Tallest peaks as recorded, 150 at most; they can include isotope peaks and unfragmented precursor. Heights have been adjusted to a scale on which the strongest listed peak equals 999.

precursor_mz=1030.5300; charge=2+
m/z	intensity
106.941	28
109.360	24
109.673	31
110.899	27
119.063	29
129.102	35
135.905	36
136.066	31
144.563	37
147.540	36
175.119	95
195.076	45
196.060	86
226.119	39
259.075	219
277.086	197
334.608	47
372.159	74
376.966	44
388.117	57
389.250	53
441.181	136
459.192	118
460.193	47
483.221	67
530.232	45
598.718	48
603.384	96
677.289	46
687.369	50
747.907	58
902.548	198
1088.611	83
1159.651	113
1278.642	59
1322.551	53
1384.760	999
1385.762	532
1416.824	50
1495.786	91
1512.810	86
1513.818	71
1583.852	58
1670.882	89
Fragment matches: y1 +R 175.119, y3 +LT 389.250, y5 +LT 603.384, y7 +WL 902.548, y9 +AD 1088.611, y10 +A 1159.651, y12 +PQ 1384.760, y13 +Q 1512.810, y14 +A 1583.852, y15 +S 1670.882, b2 +EM[Oxidation] 277.086, y13-NH3 1495.786, y13-H2O²⁺ 747.907, b2-H2O 259.075, b3-H2O 372.159, b4-H2O 459.192, b5-H2O 530.232, int(QP) 226.119, int(PQAAD) 483.221, b4-H2O 13C 460.193, y12 13C 1385.762, y13 13C 1513.818
Peptide matches:
1. EM[Oxidation]LSAQPQAADWLLTLTR (prob. 0.99)
Backbone bonds with an ion: 11 of 17; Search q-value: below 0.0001; Order taken from the database: E1-M2, P7-Q8, A10-D11, W12-L13, L14-T15, L16-T17

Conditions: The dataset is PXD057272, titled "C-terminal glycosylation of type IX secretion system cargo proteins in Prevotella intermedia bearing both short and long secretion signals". Taxon: Prevotella intermedia ATCC 25611 = DSM 20706. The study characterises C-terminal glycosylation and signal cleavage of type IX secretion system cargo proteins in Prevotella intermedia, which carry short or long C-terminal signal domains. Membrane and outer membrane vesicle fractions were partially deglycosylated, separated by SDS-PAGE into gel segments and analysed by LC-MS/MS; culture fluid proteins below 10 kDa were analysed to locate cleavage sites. Enzyme used for proteolysis: trypsin. Run on Orbitrap Fusion Lumos.